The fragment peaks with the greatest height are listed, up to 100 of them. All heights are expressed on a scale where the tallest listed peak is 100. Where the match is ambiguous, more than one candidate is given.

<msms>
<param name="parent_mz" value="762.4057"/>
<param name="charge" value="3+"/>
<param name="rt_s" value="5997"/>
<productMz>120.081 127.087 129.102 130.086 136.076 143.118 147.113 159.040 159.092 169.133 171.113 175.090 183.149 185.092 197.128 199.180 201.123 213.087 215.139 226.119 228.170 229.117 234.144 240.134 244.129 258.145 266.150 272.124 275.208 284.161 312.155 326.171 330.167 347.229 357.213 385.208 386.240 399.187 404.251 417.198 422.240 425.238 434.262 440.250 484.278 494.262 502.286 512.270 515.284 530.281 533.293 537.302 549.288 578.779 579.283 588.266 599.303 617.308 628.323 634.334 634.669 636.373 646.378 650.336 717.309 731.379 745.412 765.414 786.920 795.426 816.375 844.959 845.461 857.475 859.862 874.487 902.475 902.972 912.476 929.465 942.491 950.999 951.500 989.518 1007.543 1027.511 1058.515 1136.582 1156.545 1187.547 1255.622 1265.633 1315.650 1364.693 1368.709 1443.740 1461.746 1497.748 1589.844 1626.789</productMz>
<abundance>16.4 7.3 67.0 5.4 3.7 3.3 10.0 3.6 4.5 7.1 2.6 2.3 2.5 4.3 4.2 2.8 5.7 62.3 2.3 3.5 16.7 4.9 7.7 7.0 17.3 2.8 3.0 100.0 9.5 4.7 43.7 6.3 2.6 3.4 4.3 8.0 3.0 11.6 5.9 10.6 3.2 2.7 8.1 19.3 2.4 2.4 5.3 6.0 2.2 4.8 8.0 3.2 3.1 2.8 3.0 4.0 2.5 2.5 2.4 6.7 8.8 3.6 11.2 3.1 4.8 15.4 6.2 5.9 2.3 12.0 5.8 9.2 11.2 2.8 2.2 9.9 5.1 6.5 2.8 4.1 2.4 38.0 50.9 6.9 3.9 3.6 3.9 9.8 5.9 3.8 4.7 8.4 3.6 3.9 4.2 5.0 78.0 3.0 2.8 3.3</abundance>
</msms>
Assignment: (carb)-DIIPDVKPVEFDEVIEEKK, 80%
Peak assignments: {"147.113": "y1 +K", "275.208": "y2 +K", "404.251": "y3 +E", "533.293": "y4 +E", "646.378": "y5 +I", "874.487": "y7 +EV", "989.518": "y8 +D", "1136.582": "y9 +F", "1265.633": "y10 +E", "1364.693": "y11 +V", "1461.746": "y12 +P", "731.379": "y12++", "1589.844": "y13 +K", "795.426": "y13++", "844.959": "y14++ +V", "902.475": "y15++ +D", "950.999": "y16++ +P", "634.334": "y16+++", "1007.543": "y17++ +I", "159.040": "b1 +(carb)-D", "272.124": "b2 +I", "385.208": "b3 +I", "129.102": "y1-H2O", "130.086": "y1-NH3", "386.240": "y3-H2O", "515.284": "y4-H2O", "258.145": "y4-H2O++", "1443.740": "y12-H2O", "942.491": "y16-NH3++", "579.283": "b5-H2O", "244.129": "a2", "357.213": "a3", "169.133": "int PV-CO", "185.092": "int PD-CO", "197.128": "int PV", "201.123": "int VE-CO", "213.087": "int PD", "228.170": "int VK", "229.117": "int VE", "312.155": "int PDV", "326.171": "int IPD", "425.238": "int IPDV", "440.250": "int PDVK", "537.302": "int PDVKP", "588.266": "int PVEFD", "636.373": "int PDVKPV", "717.309": "int PVEFDE", "120.081": "F immonium", "634.669": "y16+++ isotope", "845.461": "y14++ isotope", "902.972": "y15++ isotope", "951.500": "y16++ isotope"}

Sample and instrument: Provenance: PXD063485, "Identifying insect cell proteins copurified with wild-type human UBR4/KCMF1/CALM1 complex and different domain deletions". Species of origin: Trichoplusia ni. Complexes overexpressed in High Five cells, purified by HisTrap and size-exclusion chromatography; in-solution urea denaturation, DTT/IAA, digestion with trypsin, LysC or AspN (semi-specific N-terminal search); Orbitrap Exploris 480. Recorded for this sample: strain: High Five cells; material: purified recombinant human UBR4/KCMF1/CALM1 complex with copurified insect proteins; extract: HisTrap affinity and size-exclusion purification. The sample was digested using trypsin. Which instrument and fragmentation? Orbitrap Exploris 480 and HCD.